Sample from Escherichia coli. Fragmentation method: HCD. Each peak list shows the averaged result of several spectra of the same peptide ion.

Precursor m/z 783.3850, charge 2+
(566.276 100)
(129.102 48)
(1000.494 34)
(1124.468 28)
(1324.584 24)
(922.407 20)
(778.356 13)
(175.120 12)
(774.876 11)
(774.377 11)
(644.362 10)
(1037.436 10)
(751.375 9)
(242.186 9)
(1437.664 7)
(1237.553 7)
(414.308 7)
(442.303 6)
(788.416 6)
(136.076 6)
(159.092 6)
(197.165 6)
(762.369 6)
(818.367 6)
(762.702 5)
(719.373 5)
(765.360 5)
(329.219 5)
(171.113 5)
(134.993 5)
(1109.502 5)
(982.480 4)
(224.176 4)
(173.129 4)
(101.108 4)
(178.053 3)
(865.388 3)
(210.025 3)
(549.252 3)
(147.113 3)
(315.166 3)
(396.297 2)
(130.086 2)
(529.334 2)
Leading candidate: KLSISDGSPDPYMR - almost certain
Molecular formula: C67H108N18O23S
Calculated monoisotopic mass: 1564.7555 Da
Bond coverage: 10 of 13
Residues whose order the peaks leave open: P9-D10, P11-M13
Peak annotations: 101.108 = a1+, 136.076 = imm Y, 175.120 = y1+, 224.176 = b2-H2O+, 242.186 = b2+, 329.219 = b3+, 414.308 = a4+, 442.303 = b4+, 529.334 = b5+, 549.252 = y4-NH3+, 566.276 = y4+, 644.362 = b6+, 774.377 = precursor-H2O++, 774.876 = precursor-NH3++, 778.356 = y6+, 788.416 = b8+, 865.388 = y7+, 922.407 = y8+, 982.480 = b10-H2O+, 1000.494 = b10+, 1037.436 = y9+, 1124.468 = y10+, 1237.553 = y11+, 1324.584 = y12+, 1437.664 = y13+